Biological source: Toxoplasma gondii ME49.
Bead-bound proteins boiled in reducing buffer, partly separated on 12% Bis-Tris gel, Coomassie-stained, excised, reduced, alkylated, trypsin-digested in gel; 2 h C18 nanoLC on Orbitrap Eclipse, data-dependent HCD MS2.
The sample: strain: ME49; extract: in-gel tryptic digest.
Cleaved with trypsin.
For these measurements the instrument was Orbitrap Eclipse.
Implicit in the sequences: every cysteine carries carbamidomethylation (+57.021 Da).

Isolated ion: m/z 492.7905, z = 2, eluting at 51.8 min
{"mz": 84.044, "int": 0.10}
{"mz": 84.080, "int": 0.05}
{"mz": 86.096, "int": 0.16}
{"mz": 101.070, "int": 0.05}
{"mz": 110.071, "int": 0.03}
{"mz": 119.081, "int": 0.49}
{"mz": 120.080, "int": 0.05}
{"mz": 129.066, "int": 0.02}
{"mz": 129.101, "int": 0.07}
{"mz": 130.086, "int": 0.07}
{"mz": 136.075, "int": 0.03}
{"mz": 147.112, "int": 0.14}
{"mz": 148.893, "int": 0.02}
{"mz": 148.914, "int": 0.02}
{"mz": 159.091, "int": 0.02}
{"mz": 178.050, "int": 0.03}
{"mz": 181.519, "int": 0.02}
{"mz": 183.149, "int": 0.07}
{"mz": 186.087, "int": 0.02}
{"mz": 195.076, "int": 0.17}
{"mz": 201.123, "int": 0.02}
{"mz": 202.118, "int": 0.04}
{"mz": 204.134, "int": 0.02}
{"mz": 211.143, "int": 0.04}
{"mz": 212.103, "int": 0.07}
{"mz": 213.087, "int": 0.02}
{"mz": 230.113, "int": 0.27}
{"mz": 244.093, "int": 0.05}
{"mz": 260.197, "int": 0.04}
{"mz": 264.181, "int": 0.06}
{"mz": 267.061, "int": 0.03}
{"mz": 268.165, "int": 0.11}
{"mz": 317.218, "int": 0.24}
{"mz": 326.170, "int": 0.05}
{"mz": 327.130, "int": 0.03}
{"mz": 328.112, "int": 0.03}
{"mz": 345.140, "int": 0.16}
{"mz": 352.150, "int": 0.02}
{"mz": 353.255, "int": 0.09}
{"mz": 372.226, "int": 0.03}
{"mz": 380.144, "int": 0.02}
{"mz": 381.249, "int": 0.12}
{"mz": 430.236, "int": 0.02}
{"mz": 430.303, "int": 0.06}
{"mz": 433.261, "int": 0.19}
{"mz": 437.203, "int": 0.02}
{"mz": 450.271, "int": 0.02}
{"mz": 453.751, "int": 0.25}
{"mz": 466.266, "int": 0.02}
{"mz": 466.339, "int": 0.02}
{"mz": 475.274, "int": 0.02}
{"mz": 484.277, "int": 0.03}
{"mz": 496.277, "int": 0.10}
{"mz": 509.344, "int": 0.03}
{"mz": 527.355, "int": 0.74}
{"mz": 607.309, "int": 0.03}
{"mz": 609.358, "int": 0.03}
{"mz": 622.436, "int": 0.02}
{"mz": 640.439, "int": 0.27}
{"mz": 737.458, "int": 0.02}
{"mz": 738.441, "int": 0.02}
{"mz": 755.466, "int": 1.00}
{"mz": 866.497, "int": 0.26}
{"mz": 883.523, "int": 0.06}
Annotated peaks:
- y1, 147.112
- y2, 260.197
- y3, 317.218
- y4, 430.303
- y5, 527.355
- y5^2, 264.181
- y6, 640.439
- y7, 755.466
- y8, 883.523
- b2, 230.113
- b3, 345.140
- y1-H2O, 129.101
- y1-NH3, 130.086
- y7-H2O, 737.458
- y7-NH3, 738.441
- y8-NH3, 866.497
- y8-H2O^2, 433.261
- b2-H2O, 212.103
- b2-NH3, 213.087
- b3-H2O, 327.130
- b3-NH3, 328.112
- a2, 202.118
- p-NH3^2, 484.277
- internal LP-CO, 183.149
- internal LP, 211.143
- internal QD, 244.093
- internal PIG, 268.165
- internal DLP, 326.170
- internal LPIG, 381.249
- immonium Q-NH3, 84.044
- immonium K-NH3, 84.080
- immonium L/I, 86.096
- immonium Q, 101.070
Assignment: TQDLPIGIK
P(correct): 99%
Share of listed intensity explained: 73%
Bond coverage: 8 of 8
From protein: MC family transporter, putative (TGME49_208790, A0A125YYK4)
Protein's organism: Toxoplasma gondii
Neutral mass: 983.566 Da
Order not fixed by the main ion series: none